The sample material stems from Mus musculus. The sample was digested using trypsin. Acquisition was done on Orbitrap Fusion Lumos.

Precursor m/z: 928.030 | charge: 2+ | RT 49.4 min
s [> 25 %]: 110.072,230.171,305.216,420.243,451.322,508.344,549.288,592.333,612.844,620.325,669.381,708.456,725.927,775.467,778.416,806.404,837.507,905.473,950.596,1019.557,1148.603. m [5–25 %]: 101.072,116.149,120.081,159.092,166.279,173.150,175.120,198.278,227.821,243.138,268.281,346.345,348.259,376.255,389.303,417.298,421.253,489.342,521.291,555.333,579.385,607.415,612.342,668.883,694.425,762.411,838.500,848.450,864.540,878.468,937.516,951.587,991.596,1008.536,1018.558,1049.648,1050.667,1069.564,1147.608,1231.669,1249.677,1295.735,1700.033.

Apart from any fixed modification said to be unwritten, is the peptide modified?
Yes, the following: a TMTpro tag on the N-terminus and a TMTpro tag on K11.

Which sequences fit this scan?
[+304.2071]-DEAWVLETVGK[+304.2071]
How sure: high

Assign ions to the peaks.
W immonium	159.092
whole tag	305.216
b1	420.243
y1	451.322
y2	508.344
a2	521.291
b2	549.288
a3	592.333
y3	607.415
b3	620.325
y4	708.456
b4	806.404
y5	837.507
b5	905.473
y6	950.596
b6	1018.558
y7	1049.648
b7	1147.608

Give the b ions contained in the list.
b1, b2, b3, b4, b5, b6 and b7.